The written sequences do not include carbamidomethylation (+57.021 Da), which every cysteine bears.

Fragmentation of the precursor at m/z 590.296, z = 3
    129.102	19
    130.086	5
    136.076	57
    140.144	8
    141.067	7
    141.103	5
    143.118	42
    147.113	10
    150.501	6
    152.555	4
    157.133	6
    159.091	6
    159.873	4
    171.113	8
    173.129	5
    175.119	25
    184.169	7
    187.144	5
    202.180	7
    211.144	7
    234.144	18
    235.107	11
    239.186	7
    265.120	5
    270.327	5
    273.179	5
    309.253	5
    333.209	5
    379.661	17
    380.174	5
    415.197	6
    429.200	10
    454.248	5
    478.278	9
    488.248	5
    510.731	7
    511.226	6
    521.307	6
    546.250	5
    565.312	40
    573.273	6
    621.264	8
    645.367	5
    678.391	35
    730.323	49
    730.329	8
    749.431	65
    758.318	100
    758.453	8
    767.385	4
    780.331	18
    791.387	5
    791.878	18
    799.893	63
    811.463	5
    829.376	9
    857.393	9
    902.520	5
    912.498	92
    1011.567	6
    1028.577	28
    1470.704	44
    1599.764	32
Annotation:
  175.119 y1
  478.278 y4
  565.312 y5
  678.391 y6
  749.431 y7
  912.498 y8
  1011.567 y9
  1470.704 y13
  799.893 y14^2
  171.113 b2
  621.264 b6
  758.318 b7
  379.661 b7^2
  857.393 b8
  429.200 b8^2
  510.731 b9^2
  546.250 b10^2
  791.387 y14-NH3^2
  143.118 a2
  730.329 a7
  235.107 internal YA
  136.076 Y immonium
Sequence: AVQGENHVYALSGFVR with a sodium ion in place of a proton (+21.982 Da) (unlocalised) 0.90
Measured neutral mass: 1767.866 Da

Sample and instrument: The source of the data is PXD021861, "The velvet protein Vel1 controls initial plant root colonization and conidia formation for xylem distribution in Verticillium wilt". The analysed material came from Verticillium dahliae JR2. Sample details: strain: JR2; material: mycelium; medium: potato dextrose medium; time: 72 h growth; extract: GFP-Trap affinity pull-down. Proteins were subjected to digestion with trypsin. The instrument used was Q Exactive HF. Charge deconvolution was applied to those fragments whose charge was readable.